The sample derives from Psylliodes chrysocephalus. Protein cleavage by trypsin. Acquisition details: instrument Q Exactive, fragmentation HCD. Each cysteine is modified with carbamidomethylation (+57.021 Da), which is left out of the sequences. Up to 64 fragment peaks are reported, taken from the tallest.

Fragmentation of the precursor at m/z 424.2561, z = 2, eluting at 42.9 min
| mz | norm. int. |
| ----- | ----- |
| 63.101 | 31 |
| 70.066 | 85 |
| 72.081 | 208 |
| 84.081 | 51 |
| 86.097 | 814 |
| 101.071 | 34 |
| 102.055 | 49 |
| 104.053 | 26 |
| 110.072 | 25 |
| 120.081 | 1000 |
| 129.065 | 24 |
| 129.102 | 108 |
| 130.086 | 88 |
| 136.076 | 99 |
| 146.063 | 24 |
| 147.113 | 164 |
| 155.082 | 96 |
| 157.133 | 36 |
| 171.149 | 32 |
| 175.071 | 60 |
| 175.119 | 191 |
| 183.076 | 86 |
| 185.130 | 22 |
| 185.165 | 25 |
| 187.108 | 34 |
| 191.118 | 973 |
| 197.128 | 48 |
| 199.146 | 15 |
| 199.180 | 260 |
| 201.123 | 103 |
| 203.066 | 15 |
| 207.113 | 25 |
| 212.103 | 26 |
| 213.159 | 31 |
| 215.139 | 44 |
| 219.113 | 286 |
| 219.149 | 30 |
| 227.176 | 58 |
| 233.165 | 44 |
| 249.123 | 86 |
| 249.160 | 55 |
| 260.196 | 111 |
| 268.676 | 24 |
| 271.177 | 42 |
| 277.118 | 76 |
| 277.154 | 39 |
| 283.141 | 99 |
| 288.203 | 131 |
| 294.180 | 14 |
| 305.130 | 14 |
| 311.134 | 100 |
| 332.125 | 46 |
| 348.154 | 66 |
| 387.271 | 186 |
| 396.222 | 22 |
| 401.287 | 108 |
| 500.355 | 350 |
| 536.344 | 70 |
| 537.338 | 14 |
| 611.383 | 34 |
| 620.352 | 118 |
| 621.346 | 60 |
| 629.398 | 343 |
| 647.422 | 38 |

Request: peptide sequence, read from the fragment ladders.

Precursor m/z 424.2561, charge 2+, neutral mass 846.498 Da.

The y series is read from the C-terminus and starts from water plus a proton (19.018):
y1 175.119: +156.101 = R
y2 288.203: +113.084 = L/I
y3 387.271: +99.068 = V
y4 500.355: +113.084 = L/I
y5 629.398: +129.043 = E
Going from the last y ion to the whole peptide (MH+): 218.11 = a gap that may be A + F (this step gives no order)

b series (read from the N-terminus; start 1.007, a proton):
b2 219.113: +218.106 = a gap that may be A + F (this step gives no order)
b3 348.154: +129.041 = E

What the steps support is <gap 218.106>ELVLR; they leave the rest open. Read L as L or I.

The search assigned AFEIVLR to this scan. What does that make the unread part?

218.106 Da is AF, whose residues add up to 218.106.
Its calculated mass is 846.496 Da, and the precursor gives 846.498.

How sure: 98%
Marked peaks: 175.119: y1, 288.203: y2, 387.271: y3, 500.355: y4, 629.398: y5, 219.113: b2, 348.154: b3, 271.177: y2-NH3, 611.383: y5-H2O, 191.118: a2, 185.165: internal IV-CO, 213.159: internal IV, 249.123: internal FE-CO, 277.118: internal FE, 72.081: imm(V), 86.097: imm(L/I), 102.055: imm(E), 120.081: imm(F)